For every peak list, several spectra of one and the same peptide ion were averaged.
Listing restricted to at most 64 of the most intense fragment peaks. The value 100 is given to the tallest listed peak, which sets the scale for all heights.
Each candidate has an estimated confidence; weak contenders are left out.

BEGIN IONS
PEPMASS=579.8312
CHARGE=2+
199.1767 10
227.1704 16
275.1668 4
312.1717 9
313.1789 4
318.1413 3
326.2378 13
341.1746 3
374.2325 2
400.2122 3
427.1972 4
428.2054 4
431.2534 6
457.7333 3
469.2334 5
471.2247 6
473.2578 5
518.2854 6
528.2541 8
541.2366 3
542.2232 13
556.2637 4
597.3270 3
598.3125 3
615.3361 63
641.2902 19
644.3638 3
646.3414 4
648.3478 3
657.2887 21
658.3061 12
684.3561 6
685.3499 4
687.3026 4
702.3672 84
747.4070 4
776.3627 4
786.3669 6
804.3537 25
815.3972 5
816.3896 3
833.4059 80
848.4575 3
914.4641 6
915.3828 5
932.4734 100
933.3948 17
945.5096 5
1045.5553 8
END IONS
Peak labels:
- y2 +QK, 275.1668
- y3 +V, 374.2325
- y4 +G, 431.2534
- y5 +S, 518.2854
- y6 +P, 615.3361
- y7 +S, 702.3672
- y8 +M, 833.4059
- y9 +V, 932.4734
- y10 +I, 1045.5553
- b2 +LI, 227.1704
- b3 +V, 326.2378
- y6-H2O, 597.3270
- y6-NH3, 598.3125
- y7-H2O, 684.3561
- y8-H2O, 815.3972
- y9-H2O, 914.4641
- y9-H2O^2+, 457.7333
- a2, 199.1767
- int. VMS, 318.1413
- int. PSGV, 341.1746
- int. PSGVQ, 469.2334
- y7-H2O isotope, 685.3499
- y8-H2O isotope, 816.3896
Best candidate: LIVMSPSGVQK (99%)
Mods: none
Calculated monoisotopic mass: 1157.6478 Da
Share of listed intensity explained: 69%
Bond coverage: 9 of 10

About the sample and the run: The sample originates from Zea mays. The peptide ions were fragmented by CID.